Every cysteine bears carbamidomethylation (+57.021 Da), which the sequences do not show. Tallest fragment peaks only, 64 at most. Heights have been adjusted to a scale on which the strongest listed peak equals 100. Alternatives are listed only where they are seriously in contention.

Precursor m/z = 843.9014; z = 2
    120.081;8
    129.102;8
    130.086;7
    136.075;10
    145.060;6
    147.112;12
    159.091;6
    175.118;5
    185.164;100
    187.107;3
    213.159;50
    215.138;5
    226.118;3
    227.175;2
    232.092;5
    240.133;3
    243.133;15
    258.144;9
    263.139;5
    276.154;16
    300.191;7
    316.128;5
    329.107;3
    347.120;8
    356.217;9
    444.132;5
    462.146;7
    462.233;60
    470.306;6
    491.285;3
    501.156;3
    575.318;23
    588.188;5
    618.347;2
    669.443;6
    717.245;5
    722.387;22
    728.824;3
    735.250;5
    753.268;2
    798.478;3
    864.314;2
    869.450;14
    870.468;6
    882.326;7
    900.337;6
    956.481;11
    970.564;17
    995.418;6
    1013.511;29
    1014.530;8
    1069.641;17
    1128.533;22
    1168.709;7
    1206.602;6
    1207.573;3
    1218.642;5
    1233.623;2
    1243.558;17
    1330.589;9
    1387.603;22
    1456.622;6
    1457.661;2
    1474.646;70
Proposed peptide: IVSGSDDGSFFIWEK, probability 99%
Calculated mass: 1685.7937 Da
Error: -3.2 ppm
Cleavages seen: 13 of 14
Organism: Homo sapiens
Measured neutral mass: 1685.788 Da
Annotated peaks: y1 = 147.112; y2 = 276.154; y3 = 462.233; y4 = 575.318; y5 = 722.387; y6 = 869.450; y7 = 956.481; y8 = 1013.511; y9 = 1128.533; y10 = 1243.558; y11 = 1330.589; y12 = 1387.603; y13 = 1474.646; b2 = 213.159; b3 = 300.191; y1-H2O = 129.102; y1-NH3 = 130.086; y2-H2O = 258.144; y13-H2O = 1456.622; y13-H2O 2+ = 728.824; a2 = 185.164; SG internal = 145.060; VS internal = 187.107; SGS internal = 232.092; WE internal = 316.128; SGSD internal = 347.120; immonium F = 120.081; immonium W = 159.091

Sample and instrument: Organism: Homo sapiens. MS2 fragmentation method: HCD.